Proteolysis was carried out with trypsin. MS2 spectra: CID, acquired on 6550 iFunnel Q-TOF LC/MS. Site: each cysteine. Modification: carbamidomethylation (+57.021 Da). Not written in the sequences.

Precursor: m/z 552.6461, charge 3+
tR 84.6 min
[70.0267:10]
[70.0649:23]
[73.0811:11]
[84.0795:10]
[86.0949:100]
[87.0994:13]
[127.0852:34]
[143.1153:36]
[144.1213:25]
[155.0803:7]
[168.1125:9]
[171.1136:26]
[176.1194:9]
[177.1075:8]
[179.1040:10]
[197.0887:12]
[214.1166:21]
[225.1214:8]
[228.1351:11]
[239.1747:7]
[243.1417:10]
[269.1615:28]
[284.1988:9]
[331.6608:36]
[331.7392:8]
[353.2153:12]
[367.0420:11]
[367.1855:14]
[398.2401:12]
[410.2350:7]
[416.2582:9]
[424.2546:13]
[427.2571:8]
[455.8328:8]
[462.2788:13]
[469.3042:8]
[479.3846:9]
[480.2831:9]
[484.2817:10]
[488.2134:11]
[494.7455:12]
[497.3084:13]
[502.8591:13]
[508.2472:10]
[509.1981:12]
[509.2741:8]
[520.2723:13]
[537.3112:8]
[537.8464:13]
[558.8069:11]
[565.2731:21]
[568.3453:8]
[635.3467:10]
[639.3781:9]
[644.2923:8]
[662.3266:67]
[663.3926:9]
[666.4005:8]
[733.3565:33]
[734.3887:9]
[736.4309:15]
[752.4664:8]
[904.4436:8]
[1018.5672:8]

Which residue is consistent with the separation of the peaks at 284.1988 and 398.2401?
The two peaks differ by 114.0413; this matches asparagine (N), residue mass 114.0429.

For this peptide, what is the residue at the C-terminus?
Arginine (R)

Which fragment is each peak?
70.0649 → imm P
86.0949 → imm L/I
87.0994 → imm L/I isotope
127.0852 → internal PG-28
143.1153 → a(2)
155.0803 → internal PG
171.1136 → b(2)
214.1166 → internal NV
228.1351 → internal LN
284.1988 → b(3)
331.6608 → y(6)^2+
367.1855 → y(7)^2+
398.2401 → b(4)
462.2788 → b(9)^2+
480.2831 → b(5)-17
488.2134 → internal PGFGE
497.3084 → b(5)
508.2472 → y(4)
509.2741 → y(9)^2+
565.2731 → y(5)
568.3453 → b(6)
639.3781 → b(7)
662.3266 → y(6)
733.3565 → y(7)
752.4664 → b(8)

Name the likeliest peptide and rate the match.
GILNVAAIK[Carbamyl]APGFGER [0.90]

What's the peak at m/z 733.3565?
That's y(7) at m/z 733.3565, in other words the last 7 residues (APGFGER), charge 1+.

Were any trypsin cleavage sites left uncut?
None.

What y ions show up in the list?
y4, y5, y6, y7 and y9.

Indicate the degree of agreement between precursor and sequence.
The error is +0.6 ppm, given a calculated m/z of 552.6458.